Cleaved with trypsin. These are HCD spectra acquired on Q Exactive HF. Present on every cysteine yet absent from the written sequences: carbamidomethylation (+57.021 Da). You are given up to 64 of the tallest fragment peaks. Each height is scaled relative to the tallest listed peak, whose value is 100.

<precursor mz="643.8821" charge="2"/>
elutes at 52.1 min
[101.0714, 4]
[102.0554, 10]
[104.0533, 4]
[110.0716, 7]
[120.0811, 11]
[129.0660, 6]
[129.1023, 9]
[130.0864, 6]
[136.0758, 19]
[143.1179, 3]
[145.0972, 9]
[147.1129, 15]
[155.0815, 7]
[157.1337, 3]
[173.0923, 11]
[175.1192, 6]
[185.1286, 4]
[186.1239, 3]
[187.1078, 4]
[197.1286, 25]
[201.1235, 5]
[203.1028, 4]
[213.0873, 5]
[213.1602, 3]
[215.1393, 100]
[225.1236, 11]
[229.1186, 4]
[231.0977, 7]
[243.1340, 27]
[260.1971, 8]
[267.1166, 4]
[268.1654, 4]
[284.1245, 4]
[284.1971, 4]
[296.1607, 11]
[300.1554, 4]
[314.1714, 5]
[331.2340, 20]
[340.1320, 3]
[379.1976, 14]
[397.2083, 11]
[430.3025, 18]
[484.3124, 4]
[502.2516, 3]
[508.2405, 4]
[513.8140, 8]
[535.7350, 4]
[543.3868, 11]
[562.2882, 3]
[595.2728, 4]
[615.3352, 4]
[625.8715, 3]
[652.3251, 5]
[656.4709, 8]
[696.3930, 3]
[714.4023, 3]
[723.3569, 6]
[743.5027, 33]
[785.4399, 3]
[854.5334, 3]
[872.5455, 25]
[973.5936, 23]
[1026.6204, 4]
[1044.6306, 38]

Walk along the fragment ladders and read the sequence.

Precursor at m/z 643.8821 and 2+, hence neutral mass 1285.750 Da.

Beginning at water plus a proton (19.018), read the y ions from the C-terminus:
y1 147.1129: +128.0951 = K
y2 260.1971: +113.0842 = L/I
y3 331.2340: +71.0369 = A
y4 430.3025: +99.0685 = V
y5 543.3868: +113.0843 = L/I
y6 656.4709: +113.0841 = L/I
y7 743.5027: +87.0318 = S
y8 872.5455: +129.0428 = E
y9 973.5936: +101.0481 = T
y10 1044.6306: +71.0370 = A
Last y ion to MH+: 242.13 = a gap that fits E + L/I, or K + N (order open)

Starting from a proton (1.007), the b series reads from the N-terminus:
b2 243.1340: +242.1267 = a gap that fits E + L/I, or K + N (order open)
b3 314.1714: +71.0374 = A

From these steps alone: (242.1267 Da)ATESLLVALK. Leu and Ile weigh the same, so both are written L.

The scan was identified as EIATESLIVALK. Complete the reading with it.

242.1267: EI, 242.127 by calculation
Calculated mass 1285.749 Da; observed 1285.750 Da.

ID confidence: confident, 99%
Peaks accounted for:
102.06 a1
129.10 y1-H2O
130.09 y1-NH3
145.10 internal AT-CO
147.11 y1
155.08 internal AT-H2O
157.13 internal IA-CO
173.09 internal AT
185.13 internal IA
201.12 internal SL
203.10 internal TE-CO
213.09 internal TE-H2O
213.16 internal IV
215.14 a2
225.12 b2-H2O
231.10 internal TE
243.13 b2
260.20 y2
284.20 internal IVA
296.16 b3-H2O
314.17 b3
331.23 y3
397.21 b4-H2O
430.30 y4
513.81 y10-H2O²⁺
543.39 y5
656.47 y6
743.50 y7
854.53 y8-H2O
872.55 y8
973.59 y9
1026.62 y10-H2O
1044.63 y10